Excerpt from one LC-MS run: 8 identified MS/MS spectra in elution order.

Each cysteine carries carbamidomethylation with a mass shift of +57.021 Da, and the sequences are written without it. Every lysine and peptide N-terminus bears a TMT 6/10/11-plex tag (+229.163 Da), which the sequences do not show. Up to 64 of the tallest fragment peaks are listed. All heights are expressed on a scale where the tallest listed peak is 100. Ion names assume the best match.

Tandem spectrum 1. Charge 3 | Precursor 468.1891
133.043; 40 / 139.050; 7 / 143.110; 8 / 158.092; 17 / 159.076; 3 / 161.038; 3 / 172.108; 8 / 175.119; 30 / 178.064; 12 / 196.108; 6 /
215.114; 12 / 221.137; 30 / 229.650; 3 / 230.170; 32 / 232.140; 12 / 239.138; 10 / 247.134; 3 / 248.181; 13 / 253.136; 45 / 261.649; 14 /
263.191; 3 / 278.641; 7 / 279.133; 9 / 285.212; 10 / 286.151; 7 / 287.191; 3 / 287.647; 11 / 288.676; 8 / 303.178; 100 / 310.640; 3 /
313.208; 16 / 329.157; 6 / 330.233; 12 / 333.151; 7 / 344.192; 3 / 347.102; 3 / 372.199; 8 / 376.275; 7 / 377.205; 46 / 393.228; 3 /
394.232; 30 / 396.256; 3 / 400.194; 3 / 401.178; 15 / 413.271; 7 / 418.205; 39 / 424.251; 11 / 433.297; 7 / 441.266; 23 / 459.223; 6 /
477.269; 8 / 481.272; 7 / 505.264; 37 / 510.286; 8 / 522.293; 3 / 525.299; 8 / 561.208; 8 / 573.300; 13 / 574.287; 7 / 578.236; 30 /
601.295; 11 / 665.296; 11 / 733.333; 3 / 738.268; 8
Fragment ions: y1 (175.119), y2 (232.140), y3 (303.178), y4 (418.205), y5 (578.236), y6 (738.268), b1 (377.205), b2 (505.264), b3 (665.296), y1-NH3 (158.092), y2-NH3 (215.114), y3-NH3 (286.151), y4-H2O (400.194), y4-NH3 (401.178), y5-NH3 (561.208), b2-CH4SO (441.266), b3-CH4SO (601.295), a2 (477.269), internal-CDA (347.102), imm C(cam) (133.043), intact tag (230.170)
Proposed peptide: M[Oxidation]QCCCDAGR (confidence 99%)
Formula: C48[13C]4H88N17[15N]O19S4
Calculated mass: 1401.5461 Da
Bond coverage: 8 of 8
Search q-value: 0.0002
Protein match: Fibrillin-1 (FBN1, P35555)

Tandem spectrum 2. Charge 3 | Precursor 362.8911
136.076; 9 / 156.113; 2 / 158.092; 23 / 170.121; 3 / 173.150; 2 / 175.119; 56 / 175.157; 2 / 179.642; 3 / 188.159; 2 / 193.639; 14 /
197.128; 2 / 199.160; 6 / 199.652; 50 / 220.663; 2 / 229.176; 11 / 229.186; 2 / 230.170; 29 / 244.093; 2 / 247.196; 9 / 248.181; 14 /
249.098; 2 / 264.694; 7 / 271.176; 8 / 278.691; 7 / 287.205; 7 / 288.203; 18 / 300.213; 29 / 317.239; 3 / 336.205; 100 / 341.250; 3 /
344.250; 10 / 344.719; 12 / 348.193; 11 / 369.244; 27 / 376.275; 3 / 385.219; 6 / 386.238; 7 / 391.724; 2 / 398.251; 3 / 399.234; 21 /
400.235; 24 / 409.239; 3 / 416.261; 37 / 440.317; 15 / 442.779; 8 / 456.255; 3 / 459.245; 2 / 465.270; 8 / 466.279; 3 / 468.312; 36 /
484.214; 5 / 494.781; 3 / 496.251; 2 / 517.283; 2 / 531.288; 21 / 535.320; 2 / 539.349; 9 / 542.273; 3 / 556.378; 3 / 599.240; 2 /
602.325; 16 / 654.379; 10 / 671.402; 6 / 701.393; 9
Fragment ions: y1 (175.119), y2 (288.203), y3 (416.261), y4 (531.288), y5 (602.325), y6 (701.393), b1(2+) (193.639), b3 (556.378), b3(2+) (278.691), b4 (671.402), b4(2+) (336.205), b5(2+) (400.235), y1-NH3 (158.092), y2-NH3 (271.176), y3-H2O (398.251), y3-NH3 (399.234), b2-NH3 (468.312), b3-NH3 (539.349), b4-NH3 (654.379), b5-NH3(2+) (391.724), internal-DQ (244.093), intact tag (230.170)
Proposed peptide: RVADQLR (confidence 99%)
Formula: C43[13C]4H84N15[15N]O13
Calculated mass: 1085.6508 Da
Bond coverage: 6 of 6
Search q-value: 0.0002
Protein match: Myosin-14 (MYH14, Q7Z406)

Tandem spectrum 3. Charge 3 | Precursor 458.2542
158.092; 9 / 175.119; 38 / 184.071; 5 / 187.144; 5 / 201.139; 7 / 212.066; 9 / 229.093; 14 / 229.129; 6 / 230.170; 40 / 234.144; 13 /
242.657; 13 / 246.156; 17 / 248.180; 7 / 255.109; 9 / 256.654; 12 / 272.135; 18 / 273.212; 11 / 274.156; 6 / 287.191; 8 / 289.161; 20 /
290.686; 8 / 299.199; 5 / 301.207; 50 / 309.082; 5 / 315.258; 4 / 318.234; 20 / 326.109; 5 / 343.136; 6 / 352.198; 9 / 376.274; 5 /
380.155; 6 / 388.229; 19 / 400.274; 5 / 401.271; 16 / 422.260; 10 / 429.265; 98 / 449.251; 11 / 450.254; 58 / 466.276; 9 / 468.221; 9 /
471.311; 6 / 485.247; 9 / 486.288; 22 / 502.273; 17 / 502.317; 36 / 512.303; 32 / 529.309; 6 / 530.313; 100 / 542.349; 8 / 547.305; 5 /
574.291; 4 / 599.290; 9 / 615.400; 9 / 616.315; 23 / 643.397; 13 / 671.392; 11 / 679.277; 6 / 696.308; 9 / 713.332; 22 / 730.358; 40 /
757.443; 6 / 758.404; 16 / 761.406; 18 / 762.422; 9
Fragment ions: y1 (175.119), y2 (289.161), y3 (388.229), y4 (502.273), y5 (616.315), y6 (730.358), b1 (301.207), b2 (429.265), b3 (530.313), b4 (643.397), b5 (757.443), y1-NH3 (158.092), y2-NH3 (272.135), y4-NH3 (485.247), y5-NH3 (599.290), y6-NH3 (713.332), b3-H2O (512.303), a1 (273.212), a2 (401.271), a3 (502.317), a4 (615.400), internal-NN (229.093), internal-NNN (343.136), intact tag (230.170)
Proposed peptide: AQTLNNNVNR (confidence 99%)
Formula: C53[13C]4H98N19[15N]O19
Calculated mass: 1371.7422 Da
Bond coverage: 9 of 9
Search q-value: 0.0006
Protein match: Laminin subunit alpha-3 (LAMA3, Q16787)

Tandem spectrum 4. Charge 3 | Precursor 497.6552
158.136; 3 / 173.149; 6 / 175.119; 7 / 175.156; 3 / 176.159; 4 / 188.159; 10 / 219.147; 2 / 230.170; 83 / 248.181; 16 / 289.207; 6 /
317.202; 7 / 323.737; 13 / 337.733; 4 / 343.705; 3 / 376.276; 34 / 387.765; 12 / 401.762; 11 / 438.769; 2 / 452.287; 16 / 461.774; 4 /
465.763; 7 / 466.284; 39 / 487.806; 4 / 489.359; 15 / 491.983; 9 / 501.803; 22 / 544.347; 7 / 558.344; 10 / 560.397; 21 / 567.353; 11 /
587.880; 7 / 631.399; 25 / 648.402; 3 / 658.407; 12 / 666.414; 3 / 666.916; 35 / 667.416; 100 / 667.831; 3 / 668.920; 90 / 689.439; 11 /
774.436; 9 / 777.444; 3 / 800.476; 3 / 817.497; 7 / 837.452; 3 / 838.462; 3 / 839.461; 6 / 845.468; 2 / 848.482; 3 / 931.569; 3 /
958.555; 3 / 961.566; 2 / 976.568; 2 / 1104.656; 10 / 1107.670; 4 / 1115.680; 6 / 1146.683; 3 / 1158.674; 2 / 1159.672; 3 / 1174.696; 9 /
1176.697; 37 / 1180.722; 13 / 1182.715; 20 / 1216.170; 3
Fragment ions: y1 (376.276), y2 (489.359), y3 (560.397), y4 (689.439), y5 (817.497), y6(2+) (587.880), b1 (317.202), b2(2+) (337.733), b3(2+) (401.762), b4(2+) (466.284), b5(2+) (501.803), b6 (1115.680), b6(2+) (558.344), y5-NH3 (800.476), a1 (289.207), precursor-NH3(3+) (491.983), intact tag (230.170)
Proposed peptide: SKQEALK (confidence 99%)
Formula: C58[13C]12H122N13[15N]3O18
Calculated mass: 1489.9437 Da
Bond coverage: 6 of 6
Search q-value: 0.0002

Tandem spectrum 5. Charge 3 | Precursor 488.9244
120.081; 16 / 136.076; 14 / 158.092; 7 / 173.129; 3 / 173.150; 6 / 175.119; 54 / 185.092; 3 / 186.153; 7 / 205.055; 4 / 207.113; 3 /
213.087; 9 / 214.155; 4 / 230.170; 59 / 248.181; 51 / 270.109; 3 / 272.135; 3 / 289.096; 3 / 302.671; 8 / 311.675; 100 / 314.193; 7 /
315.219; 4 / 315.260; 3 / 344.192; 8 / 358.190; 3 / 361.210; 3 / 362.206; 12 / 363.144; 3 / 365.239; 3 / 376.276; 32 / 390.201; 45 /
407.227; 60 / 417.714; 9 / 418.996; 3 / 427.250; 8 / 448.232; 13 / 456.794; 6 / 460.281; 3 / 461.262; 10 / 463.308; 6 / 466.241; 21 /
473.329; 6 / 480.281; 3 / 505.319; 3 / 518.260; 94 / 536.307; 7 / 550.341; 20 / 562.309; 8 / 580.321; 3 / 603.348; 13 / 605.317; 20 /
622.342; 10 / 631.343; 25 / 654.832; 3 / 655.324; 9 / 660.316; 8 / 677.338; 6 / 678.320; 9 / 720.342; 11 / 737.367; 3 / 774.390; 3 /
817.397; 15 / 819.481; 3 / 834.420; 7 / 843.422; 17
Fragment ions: y1 (175.119), y5 (622.342), y5(2+) (311.675), y6 (737.367), y7 (834.420), y7(2+) (417.714), b1 (390.201), b2 (518.260), b3 (631.343), b5 (843.422), y1-NH3 (158.092), y2-NH3 (314.193), y3-H2O (460.281), y3-NH3 (461.262), y5-NH3 (605.317), y5-H2O(2+) (302.671), y6-NH3 (720.342), y7-NH3 (817.397), a1 (362.206), a3 (603.348), internal-PD-CO (185.092), internal-PD (213.087), internal-PDG (270.109), internal-GSFR (448.232), imm F (120.081), intact tag (230.170)
Proposed peptide: CQLPDGSFRR (confidence 99%)
Formula: C59[13C]4H102N19[15N]O18S
Calculated mass: 1463.7506 Da
Bond coverage: 6 of 9
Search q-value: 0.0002
Protein match: U5 small nuclear ribonucleoprotein 200 kDa helicase (SNRNP200, O75643)

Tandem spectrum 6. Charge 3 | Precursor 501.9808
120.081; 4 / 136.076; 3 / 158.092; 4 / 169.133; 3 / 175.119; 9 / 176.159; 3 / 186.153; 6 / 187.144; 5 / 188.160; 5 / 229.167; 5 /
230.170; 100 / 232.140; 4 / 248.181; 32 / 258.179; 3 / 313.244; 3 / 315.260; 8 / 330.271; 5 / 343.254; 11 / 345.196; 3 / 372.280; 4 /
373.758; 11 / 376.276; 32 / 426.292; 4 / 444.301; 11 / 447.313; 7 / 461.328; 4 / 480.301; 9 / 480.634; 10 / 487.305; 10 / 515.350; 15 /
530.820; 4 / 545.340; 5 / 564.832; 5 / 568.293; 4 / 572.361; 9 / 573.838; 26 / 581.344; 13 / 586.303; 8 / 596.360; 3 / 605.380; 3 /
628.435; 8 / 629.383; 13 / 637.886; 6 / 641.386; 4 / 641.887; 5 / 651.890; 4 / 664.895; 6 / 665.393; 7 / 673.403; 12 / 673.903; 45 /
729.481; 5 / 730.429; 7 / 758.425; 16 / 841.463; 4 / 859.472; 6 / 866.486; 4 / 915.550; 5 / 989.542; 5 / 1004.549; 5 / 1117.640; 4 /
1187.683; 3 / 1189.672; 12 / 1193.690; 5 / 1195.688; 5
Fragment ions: y1 (376.276), y4(2+) (373.758), y7(2+) (530.820), y8(2+) (581.344), b1 (343.254), b2 (444.301), b3 (572.361), b4 (629.383), b5 (758.425), b6 (859.472), b8(2+) (564.832), y2-NH3 (515.350), y2-NH3(2+) (258.179), y3-NH3 (628.435), y4-NH3 (729.481), y6-NH3 (915.550), b2-H2O (426.292), b6-H2O (841.463), a1 (315.260), a5 (730.429), intact tag (230.170)
Proposed peptide: LTQGETLRK (confidence 99%)
Formula: C60[13C]8H120N16[15N]2O19
Calculated mass: 1502.9186 Da
Bond coverage: 7 of 8
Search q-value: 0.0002
Protein match: Delta(24)-sterol reductase (DHCR24, Q15392)

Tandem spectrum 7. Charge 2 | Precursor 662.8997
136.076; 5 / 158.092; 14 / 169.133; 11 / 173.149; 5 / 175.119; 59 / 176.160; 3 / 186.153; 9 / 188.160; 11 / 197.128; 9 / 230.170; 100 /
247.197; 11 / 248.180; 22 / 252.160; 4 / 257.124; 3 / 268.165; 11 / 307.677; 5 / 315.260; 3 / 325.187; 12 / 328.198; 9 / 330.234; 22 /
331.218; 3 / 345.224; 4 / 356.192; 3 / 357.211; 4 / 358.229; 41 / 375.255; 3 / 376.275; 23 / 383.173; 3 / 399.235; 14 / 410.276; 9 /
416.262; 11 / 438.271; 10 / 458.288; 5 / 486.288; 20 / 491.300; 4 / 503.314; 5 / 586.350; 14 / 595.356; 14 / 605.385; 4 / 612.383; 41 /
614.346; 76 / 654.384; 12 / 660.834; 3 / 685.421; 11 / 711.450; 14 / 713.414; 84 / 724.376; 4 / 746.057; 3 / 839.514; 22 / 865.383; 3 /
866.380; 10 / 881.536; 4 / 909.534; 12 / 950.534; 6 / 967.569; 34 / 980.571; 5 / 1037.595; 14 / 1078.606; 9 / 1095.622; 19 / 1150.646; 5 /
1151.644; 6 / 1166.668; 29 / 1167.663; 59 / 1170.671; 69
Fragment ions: y1 (175.119), y3 (345.224), y4 (416.262), y6 (612.383), y7 (711.450), y8 (839.514), y9 (967.569), b1 (358.229), b2 (486.288), b3 (614.346), b4 (713.414), b6 (909.534), b7 (980.571), b8 (1037.595), y1-NH3 (158.092), y3-NH3 (328.198), y4-NH3 (399.235), y6-NH3 (595.356), y9-NH3 (950.534), a1 (330.234), a2 (458.288), a3 (586.350), a4 (685.421), a6 (881.536), precursor-NH3(2+) (654.384), internal-VP-CO (169.133), internal-VP (197.128), internal-QQ (257.124), internal-PVA (268.165), internal-QVP (325.187), internal-QQV (356.192), internal-PVAGI (438.271), intact tag (230.170)
Proposed peptide: QQQVPVAGIR (confidence 99%)
Formula: C55[13C]4H102N17[15N]O16
Calculated mass: 1323.7826 Da
Bond coverage: 8 of 9
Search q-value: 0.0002
Protein match: Mediator of RNA polymerase II transcription subunit 20 (MED20, Q9H944)

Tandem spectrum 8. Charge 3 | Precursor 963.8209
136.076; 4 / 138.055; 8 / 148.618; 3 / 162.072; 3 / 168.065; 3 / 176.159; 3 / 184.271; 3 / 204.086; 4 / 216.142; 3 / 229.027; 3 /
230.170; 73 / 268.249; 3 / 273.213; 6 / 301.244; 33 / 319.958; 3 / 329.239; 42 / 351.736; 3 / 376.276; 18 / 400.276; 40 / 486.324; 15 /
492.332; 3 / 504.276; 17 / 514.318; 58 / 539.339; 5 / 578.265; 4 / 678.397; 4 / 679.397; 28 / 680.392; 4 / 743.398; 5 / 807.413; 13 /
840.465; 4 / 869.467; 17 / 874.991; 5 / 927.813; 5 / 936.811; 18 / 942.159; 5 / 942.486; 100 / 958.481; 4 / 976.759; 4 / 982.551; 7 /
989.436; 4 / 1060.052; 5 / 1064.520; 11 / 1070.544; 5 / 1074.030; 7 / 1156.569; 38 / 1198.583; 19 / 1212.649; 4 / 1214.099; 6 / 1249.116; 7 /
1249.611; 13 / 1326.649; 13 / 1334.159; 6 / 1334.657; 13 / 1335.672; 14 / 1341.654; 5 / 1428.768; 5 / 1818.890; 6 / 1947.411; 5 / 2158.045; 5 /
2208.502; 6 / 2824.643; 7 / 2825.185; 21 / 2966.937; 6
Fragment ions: y1 (376.276), y2 (539.339), y4 (743.398), b1 (329.239), b2 (400.276), b3 (514.318), b7 (869.467), b8 (982.551), b10 (1212.649), b18(2+) (1074.030), y4-CH4SO (679.397), b5-H2O (680.392), a1 (301.244), a3 (486.324), precursor-CH4SO(3+) (942.486), imm Y (136.076), intact tag (230.170)
Proposed peptide: VANPSGNLTETYVQDRGDGM[Oxidation]YK (confidence 90%)
Formula: C118[13C]8H199N31[15N]2O42S
Calculated mass: 2888.4380 Da
Bond coverage: 9 of 21
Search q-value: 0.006
Protein match: Filamin-A (FLNA, P21333)

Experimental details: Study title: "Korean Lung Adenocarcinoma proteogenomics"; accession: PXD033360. The analysed material came from Homo sapiens. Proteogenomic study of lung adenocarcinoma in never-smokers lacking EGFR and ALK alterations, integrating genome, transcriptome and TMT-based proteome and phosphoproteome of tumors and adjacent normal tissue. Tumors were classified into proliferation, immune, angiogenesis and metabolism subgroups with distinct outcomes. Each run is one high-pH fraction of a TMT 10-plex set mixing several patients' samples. Conditions of this sample: material: lung tissue; clinical group: never-smoker lung adenocarcinoma without EGFR or ALK alteration; extract: tryptic peptides, high-pH reversed-phase fraction, global proteome; fraction: 10. Protease used: trypsin. Acquisition: HCD on Q Exactive.